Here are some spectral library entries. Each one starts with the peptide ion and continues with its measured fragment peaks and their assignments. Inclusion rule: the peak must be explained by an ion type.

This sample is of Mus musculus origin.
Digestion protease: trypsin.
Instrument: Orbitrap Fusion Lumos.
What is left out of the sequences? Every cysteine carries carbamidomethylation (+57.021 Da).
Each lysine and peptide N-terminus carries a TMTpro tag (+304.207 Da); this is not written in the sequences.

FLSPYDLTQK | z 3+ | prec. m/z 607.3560
101.0717 -> I=18 [imm(Q)]
120.0817 -> I=32 [imm(F)]
136.0761 -> I=43 [imm(Y)]
201.1250 -> I=30 [internal LS]
305.2157 -> I=39 [whole tag]
376.1518 -> I=45 [internal PYD]
424.2909 -> I=12 [a(1)]
451.3242 -> I=100 [y(1)]
452.2820 -> I=44 [b(1)]
562.3558 -> I=23 [y(2)-NH3]
565.3739 -> I=46 [b(2)]
579.3850 -> I=37 [y(2)]
634.3945 -> I=47 [b(3)-H2O]
652.4001 -> I=100 [b(3)]
680.4298 -> I=21 [y(3)]
1027.5504 -> I=28 [b(6)]
Certainty: 99%